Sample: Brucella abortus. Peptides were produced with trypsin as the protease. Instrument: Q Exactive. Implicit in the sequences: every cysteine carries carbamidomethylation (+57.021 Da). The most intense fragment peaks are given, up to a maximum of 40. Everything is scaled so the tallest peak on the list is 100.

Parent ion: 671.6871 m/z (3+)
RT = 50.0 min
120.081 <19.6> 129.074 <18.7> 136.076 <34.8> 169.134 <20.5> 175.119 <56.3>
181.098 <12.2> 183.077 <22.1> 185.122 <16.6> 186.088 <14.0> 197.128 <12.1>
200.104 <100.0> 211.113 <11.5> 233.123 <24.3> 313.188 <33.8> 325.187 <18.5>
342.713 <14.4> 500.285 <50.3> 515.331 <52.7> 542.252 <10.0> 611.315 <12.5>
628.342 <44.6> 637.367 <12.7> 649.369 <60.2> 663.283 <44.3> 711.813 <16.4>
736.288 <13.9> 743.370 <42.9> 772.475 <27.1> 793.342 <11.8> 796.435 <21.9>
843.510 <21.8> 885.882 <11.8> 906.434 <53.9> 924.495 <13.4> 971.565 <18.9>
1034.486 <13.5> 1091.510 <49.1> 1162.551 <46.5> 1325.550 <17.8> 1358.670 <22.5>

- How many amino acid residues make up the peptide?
  19 residues long.

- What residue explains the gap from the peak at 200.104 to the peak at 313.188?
  Gap of 113.084 observed, consistent with residue mass 113.084 for leucine or isoleucine (L/I).

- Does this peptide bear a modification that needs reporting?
  Negative.

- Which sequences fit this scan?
  AQIIAASPVAGQYDQPLDR
Est. probability: 99%
Other contenders: none

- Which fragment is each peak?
  136.076 imm. Y, 169.134 PV-CO internal, 175.119 y1, 183.077 b2-NH3, 186.088 GQ internal, 197.128 PV internal, 200.104 b2, 313.188 b3, 325.187 PVAG internal, 500.285 y4, 611.315 y5-NH3, 628.342 y5, 637.367 b7-H2O, 743.370 y6, 906.434 y7, 1034.486 y8, 1091.510 y9, 1162.551 y10, 1358.670 y12
Likely co-fragmented peptide: MESHNHPSYIEPYQGAATGVGGILR [z=4] - 515.331 y5, 736.288 b6, 772.475 y8, 843.510 y9, 971.565 y11